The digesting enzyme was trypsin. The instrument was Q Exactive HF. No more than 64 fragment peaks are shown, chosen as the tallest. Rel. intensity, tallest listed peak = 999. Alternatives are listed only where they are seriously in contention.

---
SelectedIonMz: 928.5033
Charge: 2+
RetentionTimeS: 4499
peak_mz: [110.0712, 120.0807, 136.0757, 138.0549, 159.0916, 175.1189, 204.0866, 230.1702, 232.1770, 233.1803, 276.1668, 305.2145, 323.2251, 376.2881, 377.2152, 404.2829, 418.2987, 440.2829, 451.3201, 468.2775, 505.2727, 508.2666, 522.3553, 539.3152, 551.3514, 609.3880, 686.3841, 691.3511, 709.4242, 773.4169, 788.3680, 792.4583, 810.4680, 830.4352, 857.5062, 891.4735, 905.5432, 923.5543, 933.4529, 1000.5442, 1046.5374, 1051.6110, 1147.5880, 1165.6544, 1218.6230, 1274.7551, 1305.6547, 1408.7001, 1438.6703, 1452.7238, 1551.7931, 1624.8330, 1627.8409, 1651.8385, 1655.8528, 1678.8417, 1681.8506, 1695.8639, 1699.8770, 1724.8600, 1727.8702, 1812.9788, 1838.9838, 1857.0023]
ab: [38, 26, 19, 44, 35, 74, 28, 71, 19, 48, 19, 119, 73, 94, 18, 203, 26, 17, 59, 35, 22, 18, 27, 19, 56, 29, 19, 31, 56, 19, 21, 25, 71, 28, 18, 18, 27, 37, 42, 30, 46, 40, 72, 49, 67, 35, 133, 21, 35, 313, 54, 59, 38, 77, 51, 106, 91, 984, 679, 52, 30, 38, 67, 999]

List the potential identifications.
(+304.21)-VFSATLQNWQTTR, 99%

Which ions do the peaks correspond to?
y1 +R at 175.1189, y2 +T at 276.1668, y3 +T at 377.2152, y4 +Q at 505.2727, y5 +W at 691.3511, y7 +QN at 933.4529, y8 +L at 1046.5374, y9 +T at 1147.5880, y10 +A at 1218.6230, y11 +S at 1305.6547, y12 +F at 1452.7238, b1 +(+304.21)-V at 404.2829, b2 +F at 551.3514, b4 +SA at 709.4242, b5 +T at 810.4680, b6 +L at 923.5543, b7 +Q at 1051.6110, b8 +N at 1165.6544, y6-NH3 at 788.3680, b5-H2O at 792.4583, b6-H2O at 905.5432, a1 at 376.2881, imm(F) at 120.0807, imm(W) at 159.0916, tag ion at 305.2145

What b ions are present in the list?
b1, b2, b4, b5, b6, b7 and b8.

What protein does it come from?
Exportin-T (Xpot, A0A8I5ZT11), residues 430 to 442; number of other genes with the same peptide: 1.